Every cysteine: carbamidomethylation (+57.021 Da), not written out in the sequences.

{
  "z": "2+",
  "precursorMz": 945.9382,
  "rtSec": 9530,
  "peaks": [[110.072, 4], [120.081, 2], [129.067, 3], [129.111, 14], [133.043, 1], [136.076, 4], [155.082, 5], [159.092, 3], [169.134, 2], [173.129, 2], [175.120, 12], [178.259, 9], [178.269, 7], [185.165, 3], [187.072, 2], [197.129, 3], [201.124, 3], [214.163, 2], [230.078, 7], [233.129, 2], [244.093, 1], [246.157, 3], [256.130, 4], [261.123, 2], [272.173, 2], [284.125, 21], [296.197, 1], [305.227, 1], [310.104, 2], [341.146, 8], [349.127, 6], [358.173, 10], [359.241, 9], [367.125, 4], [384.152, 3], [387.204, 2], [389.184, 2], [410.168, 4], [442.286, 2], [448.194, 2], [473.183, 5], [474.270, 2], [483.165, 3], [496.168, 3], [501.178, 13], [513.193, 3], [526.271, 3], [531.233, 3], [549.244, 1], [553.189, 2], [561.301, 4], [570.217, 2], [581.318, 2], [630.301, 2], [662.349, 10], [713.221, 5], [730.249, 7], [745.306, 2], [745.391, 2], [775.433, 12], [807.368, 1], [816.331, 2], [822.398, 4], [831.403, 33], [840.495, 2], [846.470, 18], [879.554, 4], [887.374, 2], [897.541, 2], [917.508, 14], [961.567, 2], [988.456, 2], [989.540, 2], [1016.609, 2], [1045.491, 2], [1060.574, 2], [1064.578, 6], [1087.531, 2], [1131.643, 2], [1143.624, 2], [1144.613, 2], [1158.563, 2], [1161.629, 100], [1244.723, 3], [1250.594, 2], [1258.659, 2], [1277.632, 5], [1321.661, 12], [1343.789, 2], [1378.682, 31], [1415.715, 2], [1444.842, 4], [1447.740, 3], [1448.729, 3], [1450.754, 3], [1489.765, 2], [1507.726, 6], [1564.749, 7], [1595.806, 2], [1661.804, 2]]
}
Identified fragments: y_1 +R at 175.120, y_2 +A at 246.157, y_3 +I at 359.241, y_4 +D at 474.270, y_5 +S at 561.301, y_6 +T at 662.349, y_7 +L at 775.433, y_8 +A at 846.470, y_9 +A at 917.508, y_10 +F at 1064.578, y_11 +P at 1161.629, y_11++ at 581.318, y_12 +C at 1321.661, y_13 +G at 1378.682, y_14 +E at 1507.726, y_15 +G at 1564.749, y_16 +P at 1661.804, y_16++ at 831.403, b_2 +DN at 230.078, b_4 +PG at 384.152, b_5 +E at 513.193, b_6 +G at 570.217, b_7 +C at 730.249, y_11-H2O at 1143.624, y_11-NH3 at 1144.613, y_16-H2O++ at 822.398, b_3-NH3 at 310.104, b_4-NH3 at 367.125, b_5-NH3 at 496.168, b_6-NH3 at 553.189, b_7-NH3 at 713.221, int PG at 155.082, int GE at 187.072, int GEG at 244.093, int PGE at 284.125, int PGEG at 341.146, int PFAA at 387.204, int PGEGC at 501.178, imm(F) at 120.081, imm(C(cam)) at 133.043
Plausible peptides:
1) DNPGEGCPFAALTSDIAR: confident, 99%
Chemical formula: C79H123N23O29S
Matched intensity: 68%
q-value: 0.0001
Source protein: Probable transcriptional regulator protein, TetR family (RHE_CH01763, Q2K9C8)
Residues: 99-116
Residues whose order the peaks leave open: D1-N2

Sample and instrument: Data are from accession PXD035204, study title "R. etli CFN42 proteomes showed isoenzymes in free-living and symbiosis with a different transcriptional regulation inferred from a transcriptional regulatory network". The material is from Rhizobium etli CFN 42. Sample conditions: strain: CFN42; material: free-living cells; setting: free-living culture; time: 6 h growth; medium: minimal medium with ammonium chloride and succinate. The protease here was trypsin. Fragmentation was carried out by HCD, with LTQ as the instrument.